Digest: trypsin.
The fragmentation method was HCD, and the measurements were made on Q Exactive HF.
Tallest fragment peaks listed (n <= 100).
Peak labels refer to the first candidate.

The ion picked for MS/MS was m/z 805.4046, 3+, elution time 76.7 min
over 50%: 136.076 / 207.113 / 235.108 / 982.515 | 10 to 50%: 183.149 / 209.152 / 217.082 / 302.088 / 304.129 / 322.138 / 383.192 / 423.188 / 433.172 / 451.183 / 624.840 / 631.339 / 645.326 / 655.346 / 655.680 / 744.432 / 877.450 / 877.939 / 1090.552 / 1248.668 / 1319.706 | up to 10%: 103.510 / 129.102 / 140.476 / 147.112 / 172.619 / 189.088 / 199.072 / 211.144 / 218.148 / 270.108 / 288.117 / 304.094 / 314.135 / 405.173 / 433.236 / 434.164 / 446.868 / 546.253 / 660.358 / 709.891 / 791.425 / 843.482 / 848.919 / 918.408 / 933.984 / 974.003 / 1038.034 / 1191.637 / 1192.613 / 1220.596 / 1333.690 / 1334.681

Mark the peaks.
147.112 (y1 +K); 218.148 (y2 +A); 433.236 (y5 +GGT); 631.339 (y7 +PT); 744.432 (y8 +L); 843.482 (y9 +V); 1191.637 (y12 +PNH); 1248.668 (y13 +G); 624.840 (y13²⁺); 1319.706 (y14 +A); 660.358 (y14²⁺); 709.891 (y15²⁺ +V); 791.425 (y16²⁺ +Y); 877.450 (y18²⁺ +GD); 933.984 (y19²⁺ +L); 982.515 (y20²⁺ +P); 1090.552 (y22²⁺ +SE); 235.108 (b2 +YA); 322.138 (b3 +S); 451.183 (b4 +E); 129.102 (y1-H2O); 974.003 (y20-NH3²⁺); 1038.034 (y21-H2O²⁺); 304.129 (b3-H2O); 433.172 (b4-H2O); 207.113 (a2); 423.188 (a4); 183.149 (int PL-CO); 189.088 (int SE-CO); 199.072 (int SE-H2O); 211.144 (int PL); 217.082 (int SE); 270.108 (int ASE-H2O); 288.117 (int ASE); 314.135 (int SEP); 383.192 (int PLGD); 546.253 (int PLGDY); 645.326 (int PLGDYV); 136.076 (Y immonium)

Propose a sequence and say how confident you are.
{"YASEPLGDYVAGPNHVLPTGGTAK": 0.99}

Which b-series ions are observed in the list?
b2, b3 and b4.